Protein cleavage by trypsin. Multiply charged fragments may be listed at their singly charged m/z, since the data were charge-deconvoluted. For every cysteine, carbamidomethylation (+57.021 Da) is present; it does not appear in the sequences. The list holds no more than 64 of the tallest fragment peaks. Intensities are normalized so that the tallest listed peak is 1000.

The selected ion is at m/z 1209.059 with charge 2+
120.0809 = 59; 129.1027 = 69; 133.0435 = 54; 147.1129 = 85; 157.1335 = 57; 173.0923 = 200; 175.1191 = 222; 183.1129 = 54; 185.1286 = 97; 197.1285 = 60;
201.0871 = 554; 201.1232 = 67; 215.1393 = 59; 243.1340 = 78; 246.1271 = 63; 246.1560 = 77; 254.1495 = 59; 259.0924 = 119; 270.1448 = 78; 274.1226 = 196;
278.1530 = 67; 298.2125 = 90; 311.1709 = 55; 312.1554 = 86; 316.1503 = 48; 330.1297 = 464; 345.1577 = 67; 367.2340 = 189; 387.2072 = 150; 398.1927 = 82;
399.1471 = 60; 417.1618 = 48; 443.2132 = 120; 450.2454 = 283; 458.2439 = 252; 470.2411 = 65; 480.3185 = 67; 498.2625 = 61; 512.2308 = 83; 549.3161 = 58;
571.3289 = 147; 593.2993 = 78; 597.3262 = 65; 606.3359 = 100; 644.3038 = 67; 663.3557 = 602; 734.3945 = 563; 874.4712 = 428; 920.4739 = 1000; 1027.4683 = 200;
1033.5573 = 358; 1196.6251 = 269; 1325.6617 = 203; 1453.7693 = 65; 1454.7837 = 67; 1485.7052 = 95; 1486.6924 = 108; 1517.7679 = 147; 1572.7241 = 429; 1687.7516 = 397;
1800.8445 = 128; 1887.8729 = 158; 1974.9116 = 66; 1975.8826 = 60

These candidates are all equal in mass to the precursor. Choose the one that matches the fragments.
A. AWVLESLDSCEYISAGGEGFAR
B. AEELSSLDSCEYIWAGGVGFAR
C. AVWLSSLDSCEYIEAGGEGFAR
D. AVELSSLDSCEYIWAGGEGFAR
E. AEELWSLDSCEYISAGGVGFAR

B, that is, AEELSSLDSCEYIWAGGVGFAR. Count of matched b and y ions: 3 for A, 20 for B, 3 for C, 3 for D and 11 for E.

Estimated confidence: 99%
Fragment annotation: y_9 at 920.47, y_7 at 663.36, y_8 at 734.39, b_2 at 201.09, b_3 at 330.13, y_14 at 1572.72, y_15 at 1687.75, y_10 at 1033.56, y_4 at 450.25, y_11 at 1196.63, y_1 at 175.12, y_12 at 1325.66, a_2 at 173.09, y_17 at 1887.87, y_16 at 1800.84, b_4 at 443.21, EE internal at 259.09, y_6 at 606.34, y_13 at 1485.71, b_5-H2O at 512.23, EL internal at 243.13, y_2 at 246.16, LS internal at 201.12, y_18 at 1974.91, Imm-F at 120.08, EL-CO internal at 215.14, y_5 at 549.32, LS-H2O internal at 183.11, Imm-C(cam) at 133.04, SLD internal at 316.15